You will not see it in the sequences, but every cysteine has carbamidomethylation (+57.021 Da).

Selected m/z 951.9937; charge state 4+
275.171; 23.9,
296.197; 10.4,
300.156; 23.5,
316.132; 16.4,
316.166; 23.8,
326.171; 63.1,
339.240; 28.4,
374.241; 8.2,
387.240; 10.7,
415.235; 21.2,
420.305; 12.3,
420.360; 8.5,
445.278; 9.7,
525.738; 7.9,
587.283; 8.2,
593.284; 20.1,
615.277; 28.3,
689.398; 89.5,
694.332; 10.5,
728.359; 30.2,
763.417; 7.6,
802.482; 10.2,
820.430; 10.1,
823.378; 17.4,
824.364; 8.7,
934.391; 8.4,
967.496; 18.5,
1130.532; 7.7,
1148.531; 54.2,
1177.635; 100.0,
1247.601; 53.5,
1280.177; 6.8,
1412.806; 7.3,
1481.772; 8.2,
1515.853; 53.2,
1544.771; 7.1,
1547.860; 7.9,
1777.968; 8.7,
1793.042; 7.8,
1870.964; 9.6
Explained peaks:
y2 +QK: 275.171
y3 +V: 374.241
y4 +A: 445.278
y6 +PF: 689.398
y7 +I: 802.482
b5: 593.284
b6 +T: 694.332
b7 +E: 823.378
b10 +EPV: 1148.531
b11 +V: 1247.601
b10-18: 1130.532
int PVV: 296.197
int PFA: 316.166
int EPV: 326.171
int PFAV: 415.235
Sequences that fit:
- PTHWATEEPVVPVEPM(ox)ESMLRPFNLVIPFAVQK | toss-up, 50%
- PTHWATEEPVVPVEPMESM(ox)LRPFNLVIPFAVQK | toss-up, 40%
The peaks do not settle the modification site.
Precursor neutral mass: 3803.946 Da

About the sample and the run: The sample comes from Homo sapiens. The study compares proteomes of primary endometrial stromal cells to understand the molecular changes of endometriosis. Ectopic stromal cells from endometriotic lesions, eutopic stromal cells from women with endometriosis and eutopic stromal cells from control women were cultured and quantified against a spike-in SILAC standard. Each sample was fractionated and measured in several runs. Sample details: method: SILAC spike-in standard, Q Exactive LC-MS/MS. Enzymatic digestion was performed using trypsin. How were the ions fragmented? By HCD.